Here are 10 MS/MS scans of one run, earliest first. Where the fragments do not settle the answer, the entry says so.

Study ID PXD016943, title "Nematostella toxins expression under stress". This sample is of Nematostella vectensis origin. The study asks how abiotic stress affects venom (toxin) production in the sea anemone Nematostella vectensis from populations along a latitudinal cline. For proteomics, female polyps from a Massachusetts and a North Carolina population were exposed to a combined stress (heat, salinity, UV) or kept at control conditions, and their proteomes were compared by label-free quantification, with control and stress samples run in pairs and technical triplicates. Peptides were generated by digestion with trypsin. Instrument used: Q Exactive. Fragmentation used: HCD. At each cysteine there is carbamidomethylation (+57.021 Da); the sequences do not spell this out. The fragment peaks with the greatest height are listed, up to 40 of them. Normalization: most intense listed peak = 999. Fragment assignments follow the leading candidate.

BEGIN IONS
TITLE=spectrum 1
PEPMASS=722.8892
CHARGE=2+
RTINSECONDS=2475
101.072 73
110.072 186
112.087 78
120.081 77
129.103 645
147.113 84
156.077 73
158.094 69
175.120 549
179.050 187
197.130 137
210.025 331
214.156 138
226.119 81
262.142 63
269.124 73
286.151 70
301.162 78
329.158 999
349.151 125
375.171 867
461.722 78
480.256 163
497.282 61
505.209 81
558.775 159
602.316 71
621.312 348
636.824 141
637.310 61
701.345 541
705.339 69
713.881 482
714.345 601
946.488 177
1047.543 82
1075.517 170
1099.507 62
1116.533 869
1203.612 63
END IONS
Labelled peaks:
147.113	y1
262.142	y2
946.488	y8
1075.517	y9
1203.612	y10
602.316	y10++
129.103	y1-H2O
101.072	a1
214.156	a2
713.881	parent-H2O++
Putative IDs:
#1 QLKETVNEIQDK, 90%
Molecular formula: C61H105N17O23 | Precursor mass error: +4.8 ppm | Matched intensity: 21% | Taxon: Nematostella vectensis | Precursor neutral mass: 1443.764 Da | Order not fixed by the main ion series: Q1-L2, T5-Q10

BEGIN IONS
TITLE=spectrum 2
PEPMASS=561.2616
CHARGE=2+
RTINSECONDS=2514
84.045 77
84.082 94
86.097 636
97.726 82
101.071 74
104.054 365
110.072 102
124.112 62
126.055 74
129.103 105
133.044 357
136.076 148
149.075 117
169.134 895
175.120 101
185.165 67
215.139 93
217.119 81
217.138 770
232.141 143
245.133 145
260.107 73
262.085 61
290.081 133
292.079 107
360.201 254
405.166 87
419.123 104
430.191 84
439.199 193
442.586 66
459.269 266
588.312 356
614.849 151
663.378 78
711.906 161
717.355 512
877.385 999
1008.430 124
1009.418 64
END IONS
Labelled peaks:
175.120	y1
232.141	y2
360.201	y3
459.269	y4
588.312	y5
717.355	y6
877.385	y7
439.199	y7++
1008.430	y8
245.133	b2
405.166	b3
430.191	y7-H2O++
217.138	a2
262.085	internal CE-CO
290.081	internal CE
292.079	internal MC
419.123	internal CEE
84.045	imm. E-H2O
86.097	imm. L/I
101.071	imm. Q
104.054	imm. M
133.044	imm. C(cam)
Putative IDs:
#1 LMCEEVQGR, 99%
Molecular formula: C44H76N14O16S2 | Precursor mass error: +7.2 ppm | Matched intensity: 70% | Taxon: Nematostella vectensis | Precursor neutral mass: 1120.509 Da | Order not fixed by the main ion series: none

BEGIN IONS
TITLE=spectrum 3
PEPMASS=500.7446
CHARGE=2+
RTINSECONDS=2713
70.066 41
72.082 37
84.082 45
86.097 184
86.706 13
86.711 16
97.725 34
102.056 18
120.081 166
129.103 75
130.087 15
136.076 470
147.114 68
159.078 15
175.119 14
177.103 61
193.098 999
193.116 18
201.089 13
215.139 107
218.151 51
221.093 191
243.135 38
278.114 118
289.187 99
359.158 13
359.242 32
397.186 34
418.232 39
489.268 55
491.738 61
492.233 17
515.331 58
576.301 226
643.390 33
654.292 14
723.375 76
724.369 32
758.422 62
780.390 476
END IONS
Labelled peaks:
147.114	y1
218.151	y2
289.187	y3
418.232	y4
489.268	y5
576.301	y6
723.375	y7
780.390	y8
221.093	b2
278.114	b3
129.103	y1-H2O
130.087	y1-NH3
193.098	a2
491.738	parent-H2O++
492.233	parent-NH3++
159.078	internal SA
201.089	internal AE
359.158	internal SAEA
84.082	imm. K-NH3
102.056	imm. E
120.081	imm. F
136.076	imm. Y
Putative IDs:
#1 GYGFSAEAAK, 99%
Molecular formula: C45H65N11O15 | Precursor mass error: +8.5 ppm | Matched intensity: 80% | Taxon: Nematostella vectensis | Precursor neutral mass: 999.475 Da | Order not fixed by the main ion series: G1-Y2

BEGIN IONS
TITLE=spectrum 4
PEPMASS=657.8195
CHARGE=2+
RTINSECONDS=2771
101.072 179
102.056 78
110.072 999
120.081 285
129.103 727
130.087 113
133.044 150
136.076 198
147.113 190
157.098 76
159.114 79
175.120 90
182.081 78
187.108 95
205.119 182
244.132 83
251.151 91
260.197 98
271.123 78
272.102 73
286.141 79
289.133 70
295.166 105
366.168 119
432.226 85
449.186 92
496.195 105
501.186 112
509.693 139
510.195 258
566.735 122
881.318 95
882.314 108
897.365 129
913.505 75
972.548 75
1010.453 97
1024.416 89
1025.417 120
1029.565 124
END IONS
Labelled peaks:
147.113	y1
129.103	y1-H2O
130.087	y1-NH3
102.056	imm. E
110.072	imm. H
Putative IDs:
#1 DGDDETVHLSVK, 60%
Precursor neutral mass: 1313.624 Da

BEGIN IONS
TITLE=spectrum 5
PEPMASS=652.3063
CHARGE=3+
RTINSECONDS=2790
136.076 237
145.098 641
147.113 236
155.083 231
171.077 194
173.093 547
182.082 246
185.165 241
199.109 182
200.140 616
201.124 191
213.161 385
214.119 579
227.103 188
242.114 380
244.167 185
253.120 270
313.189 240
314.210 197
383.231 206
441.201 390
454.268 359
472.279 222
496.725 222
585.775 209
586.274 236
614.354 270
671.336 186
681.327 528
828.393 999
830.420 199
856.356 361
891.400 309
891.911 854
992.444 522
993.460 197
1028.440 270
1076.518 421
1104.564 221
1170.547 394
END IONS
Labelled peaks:
147.113	y1
681.327	y6
828.393	y7
891.911	y16++
173.093	b2
1028.440	b10
155.083	b2-H2O
242.114	b3-H2O
145.098	a2
Putative IDs:
#1 ATSGDRPNNDVFSSCSLK, 90%
Molecular formula: C79H127N25O31S | Precursor mass error: +6.1 ppm | Matched intensity: 35% | Precursor neutral mass: 1953.897 Da | Order not fixed by the main ion series: A1-T2, S3-D10, S13-L17

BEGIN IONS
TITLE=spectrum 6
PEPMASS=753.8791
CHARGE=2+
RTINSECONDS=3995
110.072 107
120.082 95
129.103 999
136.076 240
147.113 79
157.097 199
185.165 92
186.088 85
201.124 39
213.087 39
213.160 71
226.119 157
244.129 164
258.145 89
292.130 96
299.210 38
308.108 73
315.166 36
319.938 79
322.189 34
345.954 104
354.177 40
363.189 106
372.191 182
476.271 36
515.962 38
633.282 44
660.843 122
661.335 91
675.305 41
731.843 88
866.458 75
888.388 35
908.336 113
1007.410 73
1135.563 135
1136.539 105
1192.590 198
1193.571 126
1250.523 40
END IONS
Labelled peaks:
147.113	y1
363.189	y3
476.271	y4
866.458	y8
1135.563	y11
1192.590	y12
660.843	y13++
315.166	b3
372.191	b4
129.103	y1-H2O
258.145	y2-H2O
354.177	b4-H2O
292.130	internal GFS
120.082	imm. F
Putative IDs:
#1 ADKGPGDGFSVLSEK, 99%
Molecular formula: C65H103N17O24 | Precursor mass error: +4.9 ppm | Matched intensity: 50% | Taxon: Nematostella vectensis | Precursor neutral mass: 1505.744 Da | Order not fixed by the main ion series: A1-D2, P5-D7, G8-V11, S13-E14

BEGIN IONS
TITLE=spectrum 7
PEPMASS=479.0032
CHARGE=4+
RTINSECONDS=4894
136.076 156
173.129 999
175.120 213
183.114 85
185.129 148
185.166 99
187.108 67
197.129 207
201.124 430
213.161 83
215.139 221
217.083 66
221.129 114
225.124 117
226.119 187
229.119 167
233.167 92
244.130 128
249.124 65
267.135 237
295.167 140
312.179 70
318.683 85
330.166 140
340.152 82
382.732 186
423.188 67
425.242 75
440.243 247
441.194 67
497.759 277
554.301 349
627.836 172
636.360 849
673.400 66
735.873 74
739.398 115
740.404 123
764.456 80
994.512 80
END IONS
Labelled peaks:
175.120	y1
312.179	y2
440.243	y3
636.360	y5
318.683	y5++
764.456	y6
382.732	y6++
994.512	y8
497.759	y8++
554.301	y9++
627.836	y10++
735.873	y12++
201.124	b2
330.166	b3
183.114	b2-H2O
425.242	b4-H2O
173.129	a2
197.129	internal PV
217.083	internal DT
221.129	internal TF-CO
229.119	internal VE
244.130	internal DK
249.124	internal TF
Putative IDs:
#1 TVELDTFLDDKPVQHR, 99%
Molecular formula: C84H133N23O28 | Precursor mass error: +7.6 ppm | Matched intensity: 71% | Taxon: Nematostella vectensis | Precursor neutral mass: 1911.984 Da | Order not fixed by the main ion series: T1-V2, D5-T6, P12-V13

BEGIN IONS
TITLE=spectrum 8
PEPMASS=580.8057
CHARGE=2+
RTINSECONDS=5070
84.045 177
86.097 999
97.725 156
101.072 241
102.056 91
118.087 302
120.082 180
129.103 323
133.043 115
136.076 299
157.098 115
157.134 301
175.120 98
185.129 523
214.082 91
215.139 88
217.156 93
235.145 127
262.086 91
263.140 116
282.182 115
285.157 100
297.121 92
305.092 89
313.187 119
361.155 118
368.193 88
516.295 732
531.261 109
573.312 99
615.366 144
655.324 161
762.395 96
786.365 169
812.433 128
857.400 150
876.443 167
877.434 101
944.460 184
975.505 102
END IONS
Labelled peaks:
118.087	y1
217.156	y2
185.129	b2
313.187	b3
531.261	b5
944.460	b9
157.134	a2
285.157	internal QGV
84.045	imm. E-H2O
86.097	imm. L/I
101.072	imm. Q
102.056	imm. E
Putative IDs:
#1 IAQSMVEQGVV, 99%
Molecular formula: C49H85N13O17S | Precursor mass error: +5.3 ppm | Matched intensity: 43% | Taxon: Nematostella vectensis | Precursor neutral mass: 1159.597 Da | Order not fixed by the main ion series: I1-A2, S4-M5, V6-G9

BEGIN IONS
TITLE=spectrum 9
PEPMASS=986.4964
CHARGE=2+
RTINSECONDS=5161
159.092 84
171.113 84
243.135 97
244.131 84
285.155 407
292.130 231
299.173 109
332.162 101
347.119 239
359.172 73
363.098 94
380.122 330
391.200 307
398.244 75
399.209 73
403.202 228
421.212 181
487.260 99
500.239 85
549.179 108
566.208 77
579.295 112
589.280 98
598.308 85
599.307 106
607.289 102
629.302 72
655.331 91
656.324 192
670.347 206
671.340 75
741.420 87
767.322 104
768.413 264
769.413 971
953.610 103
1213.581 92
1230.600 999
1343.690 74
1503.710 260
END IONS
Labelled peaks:
1230.600	y11
1343.690	y12
1503.710	y13
171.113	b2
285.155	b3
398.244	b4
629.302	b6
1213.581	y11-NH3
607.289	y11-NH3++
299.173	internal NLA
500.239	internal EIQE
Putative IDs:
#1 AVNLACLPTQSNEIQEGK, 90%
Molecular formula: C82H138N24O30S | Precursor mass error: +2.6 ppm | Matched intensity: 33% | Precursor neutral mass: 1970.978 Da | Order not fixed by the main ion series: A1-V2, P8-K18

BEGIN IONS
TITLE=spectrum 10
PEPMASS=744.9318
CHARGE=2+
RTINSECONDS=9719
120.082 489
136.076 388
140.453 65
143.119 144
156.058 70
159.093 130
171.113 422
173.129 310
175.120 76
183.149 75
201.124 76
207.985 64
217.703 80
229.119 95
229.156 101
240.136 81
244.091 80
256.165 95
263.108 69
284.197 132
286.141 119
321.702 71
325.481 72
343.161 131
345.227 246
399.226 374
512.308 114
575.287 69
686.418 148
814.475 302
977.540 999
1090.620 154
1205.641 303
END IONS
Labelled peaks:
175.120	y1
345.227	y3
686.418	y6
814.475	y7
977.540	y8
1090.620	y9
1205.641	y10
171.113	b2
284.197	b3
399.226	b4
512.308	b5
143.119	a2
201.124	internal LD-CO
229.119	internal LD
244.091	internal QD
136.076	imm. Y
Putative IDs:
#1 GLLDIYQDLLGLR, 99%
Molecular formula: C68H113N17O20 | Precursor mass error: +9.6 ppm | Matched intensity: 66% | Taxon: Nematostella vectensis | Precursor neutral mass: 1487.849 Da | Order not fixed by the main ion series: G1-L2, D8-L10, G11-L12